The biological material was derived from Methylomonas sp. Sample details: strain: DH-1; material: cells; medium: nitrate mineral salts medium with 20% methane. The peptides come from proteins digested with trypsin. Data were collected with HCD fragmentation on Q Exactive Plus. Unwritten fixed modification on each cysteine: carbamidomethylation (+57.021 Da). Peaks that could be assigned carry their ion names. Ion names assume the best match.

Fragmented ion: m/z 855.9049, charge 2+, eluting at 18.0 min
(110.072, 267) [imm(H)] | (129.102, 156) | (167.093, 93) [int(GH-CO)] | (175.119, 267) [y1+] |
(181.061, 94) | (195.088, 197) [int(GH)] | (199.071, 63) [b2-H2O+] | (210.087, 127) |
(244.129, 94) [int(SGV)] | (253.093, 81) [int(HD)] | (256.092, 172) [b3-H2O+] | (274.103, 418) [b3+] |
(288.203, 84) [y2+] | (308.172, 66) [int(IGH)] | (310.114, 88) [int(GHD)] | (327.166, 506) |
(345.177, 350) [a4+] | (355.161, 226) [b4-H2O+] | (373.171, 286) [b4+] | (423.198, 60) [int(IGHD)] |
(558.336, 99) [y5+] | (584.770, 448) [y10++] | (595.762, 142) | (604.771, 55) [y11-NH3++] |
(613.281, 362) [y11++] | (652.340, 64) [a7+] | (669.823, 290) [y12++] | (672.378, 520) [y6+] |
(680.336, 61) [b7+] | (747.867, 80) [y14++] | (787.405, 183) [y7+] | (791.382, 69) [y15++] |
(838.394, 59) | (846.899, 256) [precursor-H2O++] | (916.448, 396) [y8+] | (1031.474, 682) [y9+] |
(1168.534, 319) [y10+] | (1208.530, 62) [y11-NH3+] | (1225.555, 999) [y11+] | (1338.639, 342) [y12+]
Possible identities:
1. ESGVIGHDEDNGNVLR (confidence 99%)
Modified residues: none
Chemical formula: C69H111N23O28
Mass error: -1.0 ppm
Matched intensity: 88%
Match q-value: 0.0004
Order taken from the database: G12-V14